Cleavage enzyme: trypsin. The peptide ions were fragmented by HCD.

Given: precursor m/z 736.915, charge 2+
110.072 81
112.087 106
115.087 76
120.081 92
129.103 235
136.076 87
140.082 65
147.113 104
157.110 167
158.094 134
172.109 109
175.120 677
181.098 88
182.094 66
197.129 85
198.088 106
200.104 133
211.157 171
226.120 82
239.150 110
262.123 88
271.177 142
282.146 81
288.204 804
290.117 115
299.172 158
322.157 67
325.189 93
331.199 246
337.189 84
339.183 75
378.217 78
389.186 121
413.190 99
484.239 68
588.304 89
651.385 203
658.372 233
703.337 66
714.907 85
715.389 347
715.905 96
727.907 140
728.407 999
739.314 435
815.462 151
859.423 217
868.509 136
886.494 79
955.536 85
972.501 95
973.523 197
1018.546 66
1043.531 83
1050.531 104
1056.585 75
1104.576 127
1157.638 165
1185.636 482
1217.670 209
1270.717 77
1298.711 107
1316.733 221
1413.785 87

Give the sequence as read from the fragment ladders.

The uncharged mass of the precursor at m/z 736.915 (2+) is 1471.815 Da.

We read the y series from the C-terminus, starting from water plus a proton (19.018):
y1 175.120: +156.102 = R
y2 288.204: +113.084 = L/I
y? 815.462: +527.258 = a gap (residues unknown)
y? 886.494: +71.032 = A
y? 973.523: +87.029 = S
y? 1104.576: +131.053 = M
y? 1217.670: +113.094 = L/I
y? 1316.733: +99.063 = V
Beyond the last y ion, up to the whole peptide (MH+): 156.09 = R

b fragments, read from the N-terminus, starting with one proton (1.007):
b? 658.372: +657.365 = a gap (residues unknown)
b? 868.509: +210.137 = a mass that would fit L/I + P
b? 955.536: +87.027 = S
b? 1056.585: +101.049 = T
b? 1185.636: +129.051 = E
b? 1298.711: +113.075 = L/I
Whole peptide (MH+, less water) minus the last b ion: 156.10 = R

Combined: RVLMSA<210.137>STELR. These steps give only the mass of each gap. Read L as L or I.

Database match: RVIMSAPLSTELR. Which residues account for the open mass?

210.137: PL, 210.137 by calculation
The peptide's calculated mass is 1471.818 Da.

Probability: 99%
Fragment annotation: 175.12 (y1+), 288.20 (y2+), 815.46 (y7+), 886.49 (y8+), 973.52 (y9+), 1104.58 (y10+), 1217.67 (y11+), 1316.73 (y12+), 658.37 (b6+), 378.22 (b7++), 868.51 (b8+), 955.54 (b9+), 1056.59 (b10+), 1185.64 (b11+), 1298.71 (b12+), 157.11 (y1-H2O+), 158.09 (y1-NH3+), 271.18 (y2-NH3+), 588.30 (y5-NH3+), 239.15 (b2-NH3+), 1157.64 (a11+), 1270.72 (a12+), 727.91 (precursor-H2O++), 728.41 (precursor-NH3++), 290.12 (internal MSA), 112.09 (imm R-NH3)
Probably mixed in: QAVMAIGVDEQPSK (2+), giving 147.11 (y1+), 200.10 (b2+), 299.17 (b3+), 331.20 (y3+), 859.42 (y8+), 972.50 (y9+)